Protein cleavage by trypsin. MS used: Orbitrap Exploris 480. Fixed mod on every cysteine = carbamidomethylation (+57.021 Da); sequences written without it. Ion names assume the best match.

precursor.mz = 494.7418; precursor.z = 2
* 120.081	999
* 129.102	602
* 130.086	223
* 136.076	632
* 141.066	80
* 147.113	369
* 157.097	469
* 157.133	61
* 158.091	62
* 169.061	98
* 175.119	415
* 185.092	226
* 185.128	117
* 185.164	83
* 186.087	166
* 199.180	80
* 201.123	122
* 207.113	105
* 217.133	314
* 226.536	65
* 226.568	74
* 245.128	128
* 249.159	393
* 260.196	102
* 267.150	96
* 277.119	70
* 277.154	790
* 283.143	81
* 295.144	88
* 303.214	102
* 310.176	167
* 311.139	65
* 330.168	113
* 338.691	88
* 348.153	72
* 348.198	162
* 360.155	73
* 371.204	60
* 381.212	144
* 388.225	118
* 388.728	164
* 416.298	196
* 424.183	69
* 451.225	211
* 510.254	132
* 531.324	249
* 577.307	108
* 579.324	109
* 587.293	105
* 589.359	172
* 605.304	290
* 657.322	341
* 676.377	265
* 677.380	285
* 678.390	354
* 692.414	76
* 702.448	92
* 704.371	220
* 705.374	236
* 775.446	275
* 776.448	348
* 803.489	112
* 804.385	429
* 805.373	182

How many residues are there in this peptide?
Its length is 8 residues.

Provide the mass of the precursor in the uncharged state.
The calculation (m/z − 1.00728) × 2 returns 987.469 Da.

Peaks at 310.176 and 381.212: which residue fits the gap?
Spacing 71.036 -> alanine (A), residue mass 71.037.

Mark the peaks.
immonium F at 120.08; y1-H2O at 129.10; y1-NH3 at 130.09; immonium Y at 136.08; y1 at 147.11; a2 at 157.10; b2 at 185.09; y2 at 310.18; internal FEA at 348.15; y3 at 381.21; internal FFE at 424.18; y7^2 at 451.23; y4 at 510.25; y5 at 657.32; y6 at 804.39

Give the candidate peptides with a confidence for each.
SPFFEAYK
Estimated probability: 99%
Alternative assignments: none
Likely co-fragmented peptide: VDRFSVPFDLKR, charge 3, m/z 493.61; its peaks: y1 at 175.12; y2 at 303.21; b3 at 371.20; y3 at 416.30; y4 at 531.32; b5 at 605.30; y5 at 678.39; b6 at 704.37; y6 at 775.45